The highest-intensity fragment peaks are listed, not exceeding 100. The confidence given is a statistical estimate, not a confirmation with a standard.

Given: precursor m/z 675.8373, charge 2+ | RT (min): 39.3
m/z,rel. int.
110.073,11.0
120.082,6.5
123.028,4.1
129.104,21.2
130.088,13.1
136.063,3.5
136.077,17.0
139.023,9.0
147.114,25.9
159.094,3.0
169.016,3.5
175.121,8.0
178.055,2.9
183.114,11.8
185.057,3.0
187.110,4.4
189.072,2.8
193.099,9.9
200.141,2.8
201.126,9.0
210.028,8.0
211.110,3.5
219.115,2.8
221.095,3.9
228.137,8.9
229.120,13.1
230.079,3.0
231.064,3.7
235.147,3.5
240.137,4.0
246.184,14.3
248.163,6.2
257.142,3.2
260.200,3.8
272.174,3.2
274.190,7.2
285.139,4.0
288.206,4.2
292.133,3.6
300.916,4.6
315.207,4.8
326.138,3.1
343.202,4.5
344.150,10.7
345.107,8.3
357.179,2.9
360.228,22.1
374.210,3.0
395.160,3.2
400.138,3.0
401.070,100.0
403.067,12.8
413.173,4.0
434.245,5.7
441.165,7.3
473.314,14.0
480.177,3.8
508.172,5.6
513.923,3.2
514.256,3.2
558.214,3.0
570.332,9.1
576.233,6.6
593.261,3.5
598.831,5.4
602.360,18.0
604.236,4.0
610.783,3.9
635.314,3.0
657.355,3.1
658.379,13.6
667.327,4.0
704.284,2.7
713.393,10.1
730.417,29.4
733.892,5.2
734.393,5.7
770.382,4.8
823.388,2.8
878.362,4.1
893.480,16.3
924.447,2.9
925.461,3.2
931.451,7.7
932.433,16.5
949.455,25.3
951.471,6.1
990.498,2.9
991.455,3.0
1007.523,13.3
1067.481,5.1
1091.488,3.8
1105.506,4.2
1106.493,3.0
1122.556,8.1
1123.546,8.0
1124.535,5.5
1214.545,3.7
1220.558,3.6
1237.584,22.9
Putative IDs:
* LN[Deamidated]DNYQEINVK (confidence 95%)
PTMs: deamidation on N2; Elemental formula: C58H91N15O22; Calculated monoisotopic mass: 1349.6463 Da; Share of listed intensity explained: 42%; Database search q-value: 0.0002
Matched peaks: 730.417 y6, 147.114 y1, 1237.584 y10, 360.228 y3, 129.104 y1-H2O, 602.360 y5, 136.077 Y immonium, 893.480 y7, 246.184 y2, 473.314 y4, 1007.523 y8, 229.120 b2, 130.088 y1-NH3, 344.150 b3, 713.393 y6-NH3, 201.126 a2, 345.107 internal-N[Deamidated]DN, 1122.556 y9, 441.165 b4-NH3, 508.172 internal-N[Deamidated]DNY, 343.202 y3-NH3, 878.362 b7, 667.327 p-NH3++, 604.236 b5-NH3, 610.783 y10-NH3++, 1220.558 y10-NH3, 211.110 b2-H2O, 326.138 b3-H2O, 991.455 b8, 990.498 y8-NH3, 357.179 internal-EIN

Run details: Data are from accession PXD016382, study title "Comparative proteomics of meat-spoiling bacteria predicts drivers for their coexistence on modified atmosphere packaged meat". The sample: material: bacterial cells; medium: meat simulation medium; time: exponential growth phase. Peptides were generated by digestion with trypsin. The peptide ions were fragmented by HCD; the mass spectrometer was Q Exactive HF-X.